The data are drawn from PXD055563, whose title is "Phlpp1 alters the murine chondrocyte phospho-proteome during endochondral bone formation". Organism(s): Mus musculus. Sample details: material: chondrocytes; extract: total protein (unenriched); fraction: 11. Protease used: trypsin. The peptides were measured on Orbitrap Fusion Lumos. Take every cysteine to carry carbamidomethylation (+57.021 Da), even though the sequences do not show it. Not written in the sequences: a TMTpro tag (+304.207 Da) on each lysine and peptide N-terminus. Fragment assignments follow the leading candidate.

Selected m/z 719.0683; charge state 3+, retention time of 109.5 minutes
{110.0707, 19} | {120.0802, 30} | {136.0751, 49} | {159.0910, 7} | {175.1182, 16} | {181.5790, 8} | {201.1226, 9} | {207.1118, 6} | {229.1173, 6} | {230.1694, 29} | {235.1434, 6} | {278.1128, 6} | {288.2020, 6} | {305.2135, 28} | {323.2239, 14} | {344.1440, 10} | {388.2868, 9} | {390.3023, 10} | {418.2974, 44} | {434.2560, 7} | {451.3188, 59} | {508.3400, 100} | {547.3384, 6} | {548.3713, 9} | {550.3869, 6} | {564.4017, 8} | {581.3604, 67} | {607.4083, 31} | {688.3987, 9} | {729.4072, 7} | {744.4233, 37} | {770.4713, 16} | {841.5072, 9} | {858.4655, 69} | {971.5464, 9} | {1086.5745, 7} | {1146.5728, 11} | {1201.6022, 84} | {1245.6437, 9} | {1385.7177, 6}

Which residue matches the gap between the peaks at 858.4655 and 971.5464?
A difference of 113.0809 is observed; it matches leucine or isoleucine (L/I), residue mass 113.0841.

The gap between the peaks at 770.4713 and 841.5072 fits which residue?
That is a gap of 71.0359, so it matches alanine (A) (residue mass 71.0371).

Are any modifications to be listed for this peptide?
No, none to report.

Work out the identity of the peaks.
y1 +K = 451.3188 | y2 +G = 508.3400 | y3 +V = 607.4083 | y4 +Y = 770.4713 | y5 +A = 841.5072 | b1 +L = 418.2974 | b2 +Y = 581.3604 | b3 +Y = 744.4233 | b4 +N = 858.4655 | b5 +L = 971.5464 | b6 +D = 1086.5745 | b7 +D = 1201.6022 | b9 +IA = 1385.7177 | a1 = 390.3023 | int. LD-CO = 201.1226 | int. LD = 229.1173 | int. YN = 278.1128 | int. LDD = 344.1440 | imm. Y = 136.0751 | cleaved tag = 305.2135

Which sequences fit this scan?
1. LYYNLDDIAYVGK, 99%